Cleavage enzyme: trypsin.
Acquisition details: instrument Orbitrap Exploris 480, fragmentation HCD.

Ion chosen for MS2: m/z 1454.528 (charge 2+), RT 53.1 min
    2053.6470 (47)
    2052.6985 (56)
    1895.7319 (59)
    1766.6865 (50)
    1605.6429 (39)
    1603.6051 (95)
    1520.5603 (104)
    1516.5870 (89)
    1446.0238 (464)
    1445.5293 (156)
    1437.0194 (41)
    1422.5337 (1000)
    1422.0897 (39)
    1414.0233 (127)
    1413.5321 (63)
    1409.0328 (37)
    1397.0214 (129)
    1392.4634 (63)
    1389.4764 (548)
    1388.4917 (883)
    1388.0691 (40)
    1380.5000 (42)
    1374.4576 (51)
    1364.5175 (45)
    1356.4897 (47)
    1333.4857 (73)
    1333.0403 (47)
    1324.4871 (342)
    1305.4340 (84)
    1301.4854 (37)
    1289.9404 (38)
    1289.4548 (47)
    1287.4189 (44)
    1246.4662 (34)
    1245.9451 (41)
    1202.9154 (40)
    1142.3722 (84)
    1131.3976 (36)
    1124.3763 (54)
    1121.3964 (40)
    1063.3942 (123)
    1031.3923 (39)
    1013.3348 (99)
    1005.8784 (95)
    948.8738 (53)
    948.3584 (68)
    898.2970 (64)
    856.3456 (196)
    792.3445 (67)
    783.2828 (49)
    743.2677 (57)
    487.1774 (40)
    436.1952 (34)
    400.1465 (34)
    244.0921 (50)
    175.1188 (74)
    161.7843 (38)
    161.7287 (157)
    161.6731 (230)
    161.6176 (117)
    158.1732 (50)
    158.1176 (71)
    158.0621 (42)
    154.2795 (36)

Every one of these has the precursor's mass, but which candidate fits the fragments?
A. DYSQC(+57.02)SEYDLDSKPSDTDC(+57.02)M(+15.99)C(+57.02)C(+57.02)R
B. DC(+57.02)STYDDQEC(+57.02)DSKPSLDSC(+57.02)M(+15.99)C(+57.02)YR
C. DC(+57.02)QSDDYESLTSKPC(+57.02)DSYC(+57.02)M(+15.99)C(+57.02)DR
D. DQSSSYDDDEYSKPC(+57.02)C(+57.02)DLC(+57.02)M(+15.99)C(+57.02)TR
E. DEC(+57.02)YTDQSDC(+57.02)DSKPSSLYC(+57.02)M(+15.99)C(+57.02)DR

D (DQSSSYDDDEYSKPC(+57.02)C(+57.02)DLC(+57.02)M(+15.99)C(+57.02)TR). b and y ions that find a matching peak: 3 for A, 2 for B, 5 for C, 25 for D and 2 for E.

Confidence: firm, 99%
Explained peaks:
y1	175.1188
b2	244.0921
b4-18	400.1465
y3	436.1952
b5-18	487.1774
y5	743.2677
b7	783.2828
y6-64	792.3445
y6	856.3456
b8	898.2970
y14^2+	948.3584
y15^2+	1005.8784
b9	1013.3348
y16-64^2+	1031.3923
y16^2+	1063.3942
b10-18	1124.3763
y8	1131.3976
b10	1142.3722
y19^2+	1245.9451
b11-18	1287.4189
y20^2+	1289.4548
b11	1305.4340
y21-17^2+	1324.4871
b12-18	1374.4576
y10	1388.4917
b12	1392.4634
y22^2+	1397.0214
parent-64^2+	1422.5337
parent-18^2+	1445.5293
parent-17^2+	1446.0238
y11	1516.5870
b13	1520.5603
y12	1603.6051
y13	1766.6865
y14	1895.7319
b17	2052.6985